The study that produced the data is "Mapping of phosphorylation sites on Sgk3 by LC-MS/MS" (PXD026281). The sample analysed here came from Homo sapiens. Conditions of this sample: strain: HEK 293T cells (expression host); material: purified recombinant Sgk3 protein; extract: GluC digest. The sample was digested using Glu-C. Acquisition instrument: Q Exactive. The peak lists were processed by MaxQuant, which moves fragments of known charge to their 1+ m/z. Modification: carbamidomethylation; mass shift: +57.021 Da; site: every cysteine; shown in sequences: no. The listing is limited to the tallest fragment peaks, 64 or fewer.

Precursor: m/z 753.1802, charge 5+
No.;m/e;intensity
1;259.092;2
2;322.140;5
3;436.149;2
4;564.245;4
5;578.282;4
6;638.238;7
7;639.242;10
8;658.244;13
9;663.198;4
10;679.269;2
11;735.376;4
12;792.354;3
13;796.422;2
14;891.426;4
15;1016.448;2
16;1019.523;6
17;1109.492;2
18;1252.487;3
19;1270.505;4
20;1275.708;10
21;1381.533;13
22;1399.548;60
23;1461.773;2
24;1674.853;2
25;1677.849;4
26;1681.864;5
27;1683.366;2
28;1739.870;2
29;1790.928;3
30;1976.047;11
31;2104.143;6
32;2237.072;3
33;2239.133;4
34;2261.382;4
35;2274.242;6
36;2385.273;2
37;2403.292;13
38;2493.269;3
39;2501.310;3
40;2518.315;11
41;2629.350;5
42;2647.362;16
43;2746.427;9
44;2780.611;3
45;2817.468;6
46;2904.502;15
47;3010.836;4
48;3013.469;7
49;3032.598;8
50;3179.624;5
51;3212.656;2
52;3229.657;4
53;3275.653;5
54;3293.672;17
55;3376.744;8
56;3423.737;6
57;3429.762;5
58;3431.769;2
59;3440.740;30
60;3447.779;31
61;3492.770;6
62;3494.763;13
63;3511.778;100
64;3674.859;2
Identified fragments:
y3 436.149
y4 564.245
y5 679.269
y6 792.354
y7 891.426
y8 1019.523
y10 1275.708
y12 1461.773
y14 1677.849
y15 1790.928
y17 1976.047
y18 2104.143
y20 2274.242
y21 2403.292
y22 2518.315
y23 2647.362
y24 2746.427
y25 2817.468
y26 2904.502
y27 3032.598
y28 3179.624
y29 3293.672
y30 3440.740
y31 3511.778
y32 3674.859
b3 322.140
b9 1016.448
y2-NH3 259.092
y21-H2O 2385.273
y22-NH3 2501.310
y23-H2O 2629.350
y29-CH4SO 3229.657
y29-H2O 3275.653
y30-CH4SO 3376.744
y30-NH3 3423.737
y31-CH4SO 3447.779
y31-NH3 3494.763
Suggested sequence: SYAFNM[+15.9949]KSAVEDEGLKGKISEADKKKVLDKCQE (99%)
Monoisotopic mass: 3760.8652 Da
Mass error: -0.1 ppm
Backbone bonds with an ion: 25 of 32
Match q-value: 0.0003
Protein match: Heat shock 70 kDa protein 1A (HSPA1A, P0DMV8)
Location: 544-576
Protein's organism: Homo sapiens
Residues the ladder does not order: G14-L15, G17-K18, S20-E21, A22-D23, C31-E33